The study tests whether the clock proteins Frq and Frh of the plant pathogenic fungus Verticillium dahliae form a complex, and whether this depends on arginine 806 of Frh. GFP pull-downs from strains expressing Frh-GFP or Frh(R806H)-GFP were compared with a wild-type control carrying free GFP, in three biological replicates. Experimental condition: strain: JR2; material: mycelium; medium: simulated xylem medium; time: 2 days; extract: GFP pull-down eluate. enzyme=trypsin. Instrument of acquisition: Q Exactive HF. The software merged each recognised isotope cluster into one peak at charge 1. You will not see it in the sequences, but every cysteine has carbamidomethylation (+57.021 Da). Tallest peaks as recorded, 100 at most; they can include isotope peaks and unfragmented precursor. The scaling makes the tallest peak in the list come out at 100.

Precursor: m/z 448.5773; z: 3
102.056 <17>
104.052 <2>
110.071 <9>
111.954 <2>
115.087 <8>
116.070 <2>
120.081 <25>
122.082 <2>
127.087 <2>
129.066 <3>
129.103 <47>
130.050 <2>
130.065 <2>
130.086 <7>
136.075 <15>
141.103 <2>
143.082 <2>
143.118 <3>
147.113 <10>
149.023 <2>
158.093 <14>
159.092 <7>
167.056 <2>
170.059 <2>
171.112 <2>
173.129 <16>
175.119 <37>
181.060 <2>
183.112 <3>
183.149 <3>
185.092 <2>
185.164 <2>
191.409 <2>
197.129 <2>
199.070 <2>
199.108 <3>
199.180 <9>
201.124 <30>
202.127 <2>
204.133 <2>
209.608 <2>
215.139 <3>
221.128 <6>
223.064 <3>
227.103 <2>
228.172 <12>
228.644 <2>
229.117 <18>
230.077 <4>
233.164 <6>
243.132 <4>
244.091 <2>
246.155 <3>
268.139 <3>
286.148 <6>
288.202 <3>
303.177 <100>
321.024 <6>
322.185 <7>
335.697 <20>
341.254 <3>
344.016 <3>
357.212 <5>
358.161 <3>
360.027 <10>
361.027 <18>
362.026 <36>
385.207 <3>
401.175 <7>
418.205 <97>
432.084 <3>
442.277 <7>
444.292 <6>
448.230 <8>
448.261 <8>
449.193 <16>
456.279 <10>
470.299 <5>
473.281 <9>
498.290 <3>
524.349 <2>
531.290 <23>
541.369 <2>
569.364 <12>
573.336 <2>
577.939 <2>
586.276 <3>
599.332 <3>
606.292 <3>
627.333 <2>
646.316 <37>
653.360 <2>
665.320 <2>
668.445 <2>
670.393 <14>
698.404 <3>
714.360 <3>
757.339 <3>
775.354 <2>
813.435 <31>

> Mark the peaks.
| m/z | ion |
|---|---|
| 175.119 | y1 |
| 246.155 | y2 |
| 303.177 | y3 |
| 418.205 | y4 |
| 209.608 | y4++ |
| 531.290 | y5 |
| 646.316 | y6 |
| 775.354 | y7 |
| 228.172 | b2 |
| 341.254 | b3 |
| 456.279 | b4 |
| 228.644 | b4++ |
| 569.364 | b5 |
| 698.404 | b6 |
| 813.435 | b7 |
| 158.093 | y1-NH3 |
| 286.148 | y3-NH3 |
| 401.175 | y4-NH3 |
| 757.339 | y7-H2O |
| 541.369 | a5 |
| 129.066 | internal GA |
| 201.124 | internal LD-CO |
| 215.139 | internal LE-CO |
| 229.117 | internal LD |
| 243.132 | internal LE |
| 244.091 | internal DGA |
| 357.212 | internal KLD |
| 358.161 | internal DLE |
| 470.299 | internal KLDL |
| 102.056 | E immonium |
| 202.127 | internal LD-CO isotope |

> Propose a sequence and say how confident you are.
VKLDLEDLDGAR
Confidence: 99%
Competing matches: -

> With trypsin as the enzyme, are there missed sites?
1, after K2.

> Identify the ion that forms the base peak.
Peak m/z 303.177 -> y3: the last 3 residues (GAR), charge 1+.

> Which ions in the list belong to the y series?
y1, y2, y3, y4, y5, y6 and y7.